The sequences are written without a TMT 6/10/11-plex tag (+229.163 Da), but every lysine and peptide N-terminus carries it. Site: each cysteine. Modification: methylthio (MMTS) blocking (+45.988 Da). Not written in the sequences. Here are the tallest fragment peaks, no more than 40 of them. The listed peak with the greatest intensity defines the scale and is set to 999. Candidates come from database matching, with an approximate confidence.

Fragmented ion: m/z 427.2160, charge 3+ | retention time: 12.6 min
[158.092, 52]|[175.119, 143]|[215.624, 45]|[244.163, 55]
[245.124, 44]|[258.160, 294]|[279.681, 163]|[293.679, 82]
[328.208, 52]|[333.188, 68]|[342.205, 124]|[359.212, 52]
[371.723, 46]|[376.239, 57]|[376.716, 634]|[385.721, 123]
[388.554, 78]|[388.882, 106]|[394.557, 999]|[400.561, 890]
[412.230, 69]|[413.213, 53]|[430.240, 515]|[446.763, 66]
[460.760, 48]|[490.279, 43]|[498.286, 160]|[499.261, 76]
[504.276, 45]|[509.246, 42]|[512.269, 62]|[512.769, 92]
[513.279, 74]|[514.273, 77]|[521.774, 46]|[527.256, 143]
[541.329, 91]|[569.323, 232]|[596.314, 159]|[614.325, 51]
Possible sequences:
1. ERAPS[Phospho]PASR	0.99
Precursor error: -1.8 ppm | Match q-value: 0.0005 | Measured neutral mass: 1278.626 Da | Order not shown by the fragments: A7-S8
Peaks accounted for: y1-17 (158.092); y1 (175.119); y4^2 (215.624); y2-17 (245.124); b2^2 (258.160); b3^2 (293.679); y3 (333.188); b4^2 (342.205); b1 (359.212); b5-98^2 (376.716); precursor-98^3 (394.557); y4-18 (412.230); y4-17 (413.213); y4 (430.240); b7-98^2 (460.760); b2-17 (498.286); y5-98 (499.261); b8-98^2 (504.276); b3-17 (569.323); y6-98 (596.314)

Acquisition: The sample was prepared from Mus musculus. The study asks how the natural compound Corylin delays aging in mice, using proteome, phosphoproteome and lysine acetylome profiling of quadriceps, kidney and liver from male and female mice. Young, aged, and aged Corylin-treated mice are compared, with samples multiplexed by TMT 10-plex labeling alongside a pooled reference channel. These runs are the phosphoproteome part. Recorded for this sample: strain: C57BL/6J; material: quadriceps muscle; extract: TiO2 phosphopeptide enrichment (acetyl-lysine flow-through); sex: female; mixed groups: young, aged, aged + Corylin, pooled reference. Enzyme: trypsin. Recorded on Orbitrap Fusion Lumos.